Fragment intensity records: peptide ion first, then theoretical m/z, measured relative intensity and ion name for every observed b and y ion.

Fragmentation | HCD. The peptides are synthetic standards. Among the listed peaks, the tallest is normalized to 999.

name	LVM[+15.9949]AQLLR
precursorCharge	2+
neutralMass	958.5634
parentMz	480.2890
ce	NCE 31
# m/e | I | assignment
213.160 | 280 | b2
288.203 | 100 | y2
360.195 | 120 | b3
374.213 | 140 | y6++
423.747 | 130 | y7++
529.346 | 220 | y4
600.383 | 829 | y5
747.418 | 999 | y6
846.487 | 110 | y7

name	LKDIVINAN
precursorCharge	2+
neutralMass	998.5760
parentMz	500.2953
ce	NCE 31
# m/e | I | assignment
133.061 | 999 | y1
204.098 | 519 | y2
242.186 | 150 | b2
318.141 | 320 | y3
341.729 | 20 | b6++
357.213 | 270 | b3
398.750 | 50 | b7++
431.225 | 170 | y4
434.269 | 30 | b8++
470.297 | 260 | b4
530.293 | 40 | y5
569.366 | 569 | b5
682.450 | 320 | b6
796.493 | 230 | b7
867.530 | 190 | b8
886.499 | 50 | y8

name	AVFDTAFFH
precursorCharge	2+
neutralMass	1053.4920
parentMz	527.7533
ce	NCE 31
# m/e | I | assignment
156.077 | 789 | y1
171.113 | 809 | b2
303.145 | 719 | y2
311.653 | 10 | y5++
318.181 | 40 | b3
433.208 | 30 | b4
442.701 | 80 | y7++
450.214 | 340 | y3
521.251 | 240 | y4
534.256 | 10 | b5
605.293 | 20 | b6
622.298 | 649 | y5
737.325 | 559 | y6
884.394 | 999 | y7
983.462 | 10 | y8

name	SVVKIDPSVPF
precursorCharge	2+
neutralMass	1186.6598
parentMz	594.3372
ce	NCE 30
# m/e | I | assignment
187.108 | 10 | b2
263.139 | 999 | y2
286.176 | 10 | b3
362.207 | 10 | y3
414.271 | 10 | b4
527.355 | 40 | b5
642.382 | 70 | b6
739.435 | 50 | b7
826.467 | 30 | b8
925.535 | 260 | b9

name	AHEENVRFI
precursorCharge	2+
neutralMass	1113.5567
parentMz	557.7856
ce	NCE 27
# m/e | I | assignment
209.103 | 739 | b2
279.170 | 20 | y2
338.146 | 170 | b3
418.704 | 70 | b7++
435.271 | 50 | y3
467.188 | 40 | b4
492.238 | 70 | b8++
522.267 | 669 | y8++
534.340 | 40 | y4
581.231 | 20 | b5
648.383 | 100 | y5
680.300 | 20 | b6
777.425 | 300 | y6
836.401 | 10 | b7
906.468 | 999 | y7